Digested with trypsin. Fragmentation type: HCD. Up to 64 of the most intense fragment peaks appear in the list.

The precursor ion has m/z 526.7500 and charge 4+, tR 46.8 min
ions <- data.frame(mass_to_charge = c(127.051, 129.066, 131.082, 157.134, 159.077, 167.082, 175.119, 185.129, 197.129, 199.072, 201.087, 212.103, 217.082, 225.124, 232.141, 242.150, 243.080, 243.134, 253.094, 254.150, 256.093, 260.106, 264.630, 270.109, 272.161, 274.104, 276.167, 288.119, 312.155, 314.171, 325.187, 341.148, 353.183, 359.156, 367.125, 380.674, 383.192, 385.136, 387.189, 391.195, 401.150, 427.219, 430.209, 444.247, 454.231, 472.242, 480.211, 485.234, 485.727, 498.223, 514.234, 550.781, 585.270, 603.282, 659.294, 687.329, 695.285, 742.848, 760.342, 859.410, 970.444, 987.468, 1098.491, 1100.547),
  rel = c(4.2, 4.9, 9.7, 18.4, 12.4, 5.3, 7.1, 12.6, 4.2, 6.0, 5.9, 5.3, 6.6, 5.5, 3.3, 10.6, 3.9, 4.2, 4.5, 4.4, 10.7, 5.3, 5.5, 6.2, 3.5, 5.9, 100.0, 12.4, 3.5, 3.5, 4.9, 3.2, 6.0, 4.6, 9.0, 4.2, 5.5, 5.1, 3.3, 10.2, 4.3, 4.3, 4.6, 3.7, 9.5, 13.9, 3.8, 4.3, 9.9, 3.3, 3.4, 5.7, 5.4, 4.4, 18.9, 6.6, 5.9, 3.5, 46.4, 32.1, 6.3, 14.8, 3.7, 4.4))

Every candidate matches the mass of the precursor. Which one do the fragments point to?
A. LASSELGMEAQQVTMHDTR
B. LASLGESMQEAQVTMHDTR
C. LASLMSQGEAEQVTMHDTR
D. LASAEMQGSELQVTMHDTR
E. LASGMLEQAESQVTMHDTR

Option D, LASAEMQGSELQVTMHDTR.

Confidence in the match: very strong, 99%
Ions assigned: 131.08 = internal-AS-CO, 157.13 = a2+, 159.08 = internal-AS, 175.12 = y1+, 185.13 = b2+, 199.07 = internal-SE-H2O, 201.09 = internal-AE, 217.08 = internal-SE, 225.12 = internal-EL-H2O, 242.15 = internal-LQ, 243.13 = internal-EL, 253.09 = internal-HD, 254.15 = b3-H2O+, 256.09 = internal-GSE-H2O, 260.11 = internal-MQ, 264.63 = y4++, 270.11 = internal-SAE-H2O, 272.16 = b3+, 274.10 = internal-GSE, 276.17 = y2+, 288.12 = internal-SAE, 325.19 = b4-H2O+, 359.16 = internal-ASAE, 380.67 = y6++, 387.19 = internal-GSEL, 391.20 = y3+, 430.21 = y7++, 444.25 = a5+, 454.23 = b5-H2O+, 472.24 = b5+, 485.23 = y8-H2O++, 485.73 = y8-NH3++, 550.78 = y9++, 585.27 = b6-H2O+, 603.28 = b6+, 659.29 = y5+, 687.33 = y12++, 742.85 = y13-NH3++, 760.34 = y6+, 859.41 = y7+, 970.44 = y8-NH3+, 987.47 = y8+, 1100.55 = y9+